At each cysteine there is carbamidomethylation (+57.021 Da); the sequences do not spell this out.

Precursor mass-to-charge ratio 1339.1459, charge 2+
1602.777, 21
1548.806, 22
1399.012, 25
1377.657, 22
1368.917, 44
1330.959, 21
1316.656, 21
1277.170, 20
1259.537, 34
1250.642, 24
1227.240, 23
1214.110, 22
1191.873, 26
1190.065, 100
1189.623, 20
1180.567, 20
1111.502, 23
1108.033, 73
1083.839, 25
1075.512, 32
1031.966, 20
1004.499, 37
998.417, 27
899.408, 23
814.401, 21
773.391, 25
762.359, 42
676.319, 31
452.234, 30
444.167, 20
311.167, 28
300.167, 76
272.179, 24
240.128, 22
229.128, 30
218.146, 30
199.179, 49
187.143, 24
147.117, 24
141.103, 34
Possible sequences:
1) LWYPNVSVSAEDGAIAIESDVENAK, 0.90
Modifications: none; Formula: C118H181N29O42; Matched intensity: 35%; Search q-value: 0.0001; Source protein: Large ribosomal subunit protein uL6 (rplF, I3R7P3); Taxon: Haloferax mediterranei; Observed mass: 2676.277 Da
Interpreted peaks: y2 +AK at 218.15 | y7 at 762.36 | y9 +IE at 1004.50 | y10 +A at 1075.51 | y13 +GAI at 1316.66 | y22^2+ at 1108.03 | b2 +LW at 300.17 | b6 at 773.39 | b15 at 1602.78 | y23-H2O^2+ at 1180.57 | a2 at 272.18 | internal PNV at 311.17

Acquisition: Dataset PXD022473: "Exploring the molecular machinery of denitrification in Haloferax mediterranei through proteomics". The specimen is from Haloferax mediterranei ATCC 33500. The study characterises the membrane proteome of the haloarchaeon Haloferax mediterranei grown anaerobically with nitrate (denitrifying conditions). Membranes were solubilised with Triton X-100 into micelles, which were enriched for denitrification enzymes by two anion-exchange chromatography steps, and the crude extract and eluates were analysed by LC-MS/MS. Membrane pellet solubilised with Triton X-100, enriched by DEAE-Sepharose then Q-Sepharose; TCA precipitation, reduction, alkylation, trypsin in-solution digestion, C18 desalting; Agilent 1290 LC with AdvanceBio peptide mapping column, 6550 QTOF, positive ESI, Auto MS/MS top 20. Recorded for this sample: strain: R-4 (ATCC 33500); material: membrane fraction (detergent micelles); genotype: wild type; treatment: anaerobic with 50 mM nitrate (denitrifying); time: 6 days anaerobic incubation; medium: 20% salt water with 0.5% yeast extract; extract: Triton X-100 solubilised membrane proteins; method: reversed-phase peptide LC, positive ESI QTOF, Auto MS/MS. The protease here was trypsin. Fragment ions were generated by CID.